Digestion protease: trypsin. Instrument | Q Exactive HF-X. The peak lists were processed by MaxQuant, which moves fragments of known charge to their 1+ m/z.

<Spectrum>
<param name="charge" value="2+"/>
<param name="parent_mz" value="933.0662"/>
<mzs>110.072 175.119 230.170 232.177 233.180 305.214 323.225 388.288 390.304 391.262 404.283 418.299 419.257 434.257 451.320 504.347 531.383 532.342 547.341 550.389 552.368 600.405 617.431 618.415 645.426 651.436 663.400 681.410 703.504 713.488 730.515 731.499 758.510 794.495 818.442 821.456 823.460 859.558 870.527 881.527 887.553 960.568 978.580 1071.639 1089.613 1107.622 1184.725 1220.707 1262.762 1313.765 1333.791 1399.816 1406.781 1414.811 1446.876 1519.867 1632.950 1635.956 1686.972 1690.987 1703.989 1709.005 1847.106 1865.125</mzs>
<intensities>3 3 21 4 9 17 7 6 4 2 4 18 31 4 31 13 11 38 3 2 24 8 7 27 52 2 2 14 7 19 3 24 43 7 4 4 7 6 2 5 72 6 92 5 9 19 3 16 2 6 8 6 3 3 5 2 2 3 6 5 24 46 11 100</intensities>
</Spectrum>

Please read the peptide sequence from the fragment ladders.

Precursor record: m/z 933.0662 | charge 2+ | neutral mass 1864.118 Da.

y series from the C-terminal end, starting value H2O + H+ (19.018):
y1 451.320: +432.302 = K(+304.21)
y2 552.368: +101.048 = T
y3 681.410: +129.042 = E
y4 794.495: +113.085 = L/I
y5 881.527: +87.032 = S
y6 978.580: +97.053 = P
y7 1107.622: +129.042 = E
y8 1220.707: +113.085 = L/I
y9 1333.791: +113.084 = L/I
y10 1446.876: +113.085 = L/I
From the final y ion to the whole peptide (MH+): 418.25 = N with the terminal +304.21

The b ladder begins at 1.007 (a proton) and is read from the N-terminus:
b1 419.257: +418.250 = N with the terminal +304.21
b2 532.342: +113.085 = L/I
b3 645.426: +113.084 = L/I
b4 758.510: +113.084 = L/I
b5 887.553: +129.043 = E
b7 1071.639: +184.086 = a gap consistent with P + S
b8 1184.725: +113.086 = L/I
b9 1313.765: +129.040 = E
b10 1414.811: +101.046 = T
Last b ion to whole peptide (MH+, less water): 432.30 = K(+304.21)

With a calculated mass of 1864.117 Da, (tmtpro)-NLLLEPSLETK(tmtpro) is the matched peptide. The masses do not tell L from I, so that choice is not read from the ladders.

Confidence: 99%
Peak assignments:
| m/z | ion |
|---|---|
| 1865.125 | precursor |
| 978.580 | y6 |
| 887.553 | b5 |
| 645.426 | b3 |
| 758.510 | b4 |
| 532.342 | b2 |
| 419.257 | b1 |
| 451.320 | y1 |
| 552.368 | y2 |
| 1107.622 | y7 |
| 305.214 | cleaved tag |
| 1220.707 | y8 |
| 681.410 | y3 |
| 504.347 | a2 |
| 1089.613 | y7-H2O |
| 1333.791 | y9 |
| 794.495 | y4 |
| 617.431 | a3 |
| 859.558 | a5 |
| 960.568 | y6-H2O |
| 1313.765 | b9 |
| 881.527 | y5 |
| 1446.876 | y10 |
| 1071.639 | b7 |
| 1184.725 | b8 |
| 730.515 | a4 |
| 1414.811 | b10 |
| 663.400 | y3-H2O |
| 870.527 | b5-NH3 |
| 391.262 | a1 |